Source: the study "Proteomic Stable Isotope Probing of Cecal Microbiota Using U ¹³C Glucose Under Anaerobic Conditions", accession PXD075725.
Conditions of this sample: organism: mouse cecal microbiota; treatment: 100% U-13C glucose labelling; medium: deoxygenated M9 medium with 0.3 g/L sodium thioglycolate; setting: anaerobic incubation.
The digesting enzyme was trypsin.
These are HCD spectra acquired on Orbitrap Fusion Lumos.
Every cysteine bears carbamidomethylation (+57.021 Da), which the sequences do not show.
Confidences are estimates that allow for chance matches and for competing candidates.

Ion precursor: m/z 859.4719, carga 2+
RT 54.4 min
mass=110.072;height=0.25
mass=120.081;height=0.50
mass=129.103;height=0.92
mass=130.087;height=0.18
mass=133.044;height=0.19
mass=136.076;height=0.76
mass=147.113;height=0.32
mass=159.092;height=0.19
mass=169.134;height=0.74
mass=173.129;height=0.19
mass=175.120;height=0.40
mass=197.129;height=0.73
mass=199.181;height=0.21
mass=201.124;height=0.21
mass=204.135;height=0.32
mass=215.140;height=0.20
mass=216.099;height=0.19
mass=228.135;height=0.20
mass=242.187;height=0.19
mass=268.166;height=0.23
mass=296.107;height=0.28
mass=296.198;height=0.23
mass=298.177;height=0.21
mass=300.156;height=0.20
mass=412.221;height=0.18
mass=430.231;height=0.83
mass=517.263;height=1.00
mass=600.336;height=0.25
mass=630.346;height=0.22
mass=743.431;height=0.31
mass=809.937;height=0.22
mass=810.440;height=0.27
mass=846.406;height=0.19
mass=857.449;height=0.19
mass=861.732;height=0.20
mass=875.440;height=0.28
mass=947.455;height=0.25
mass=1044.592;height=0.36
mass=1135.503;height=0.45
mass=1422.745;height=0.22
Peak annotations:
129.103 → y1-H2O
130.087 → y1-NH3
136.076 → imm(Y)
147.113 → y1
169.134 → a2
173.129 → VT-CO internal
197.129 → b2
201.124 → VT internal
204.135 → y2
215.140 → TI internal
216.099 → TN internal
296.198 → b3
298.177 → PVT internal
412.221 → y4-H2O
430.231 → y4
517.263 → y5
630.346 → y6
743.431 → y7
809.937 → y15++
810.440 → y15++ isotope
1044.592 → y10
1422.745 → y13
Candidate peptides:
  VPVTNYSTILISPEGK [0.99]
Elemental formula: C78H128N18O25
Theoretical neutral mass: 1716.9298 Da
Precursor mass error: -0.3 ppm
Bonds covered: 10 of 15
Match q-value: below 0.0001
Order not fixed by the main ion series: T4-Y6, S7-I9, P13-E14